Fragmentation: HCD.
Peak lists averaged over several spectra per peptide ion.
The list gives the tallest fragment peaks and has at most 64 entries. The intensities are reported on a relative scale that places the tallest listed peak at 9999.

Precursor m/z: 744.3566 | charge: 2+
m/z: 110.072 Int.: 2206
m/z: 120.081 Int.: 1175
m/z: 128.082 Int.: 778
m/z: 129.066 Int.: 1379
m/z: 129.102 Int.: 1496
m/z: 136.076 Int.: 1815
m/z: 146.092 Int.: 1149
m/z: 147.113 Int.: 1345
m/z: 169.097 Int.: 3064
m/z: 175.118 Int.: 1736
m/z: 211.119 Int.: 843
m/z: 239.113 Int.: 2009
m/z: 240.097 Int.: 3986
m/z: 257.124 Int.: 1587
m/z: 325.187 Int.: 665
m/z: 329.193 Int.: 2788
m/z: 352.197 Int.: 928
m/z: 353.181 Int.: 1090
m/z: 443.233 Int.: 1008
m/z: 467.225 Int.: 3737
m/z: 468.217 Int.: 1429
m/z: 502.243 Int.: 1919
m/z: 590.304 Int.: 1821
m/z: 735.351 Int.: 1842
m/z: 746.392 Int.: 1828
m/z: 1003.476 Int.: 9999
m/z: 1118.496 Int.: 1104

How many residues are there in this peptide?
13 residues long.

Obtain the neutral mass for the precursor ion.
By the relation M = (m/z − 1.00728) × 2, M is 1486.699 Da.

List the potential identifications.
QQLDPC[Carbamidomethyl]GVFNPGR
Estimated confidence: confident

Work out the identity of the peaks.
1003.476 y9
240.097 b2-NH3
467.225 b4-H2O
329.193 y3
239.113 b2-H2O
502.243 y9++
735.351 precursor-H2O++
746.392 y7
590.304 y5
175.118 y1
257.124 b2
120.081 imm. F
1118.496 y10
353.181 b3-NH3
443.233 y4
352.197 b3-H2O

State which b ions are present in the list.
b2.

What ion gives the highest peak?
The peak at m/z 1003.476 is y9: the last 9 residues (PCGVFNPGR), charge 1+.

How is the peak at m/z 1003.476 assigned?
That peak, m/z 1003.476, is y9: the last 9 residues (PCGVFNPGR), charge 1+.

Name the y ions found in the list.
y1, y3, y4, y5, y7, y9 and y10.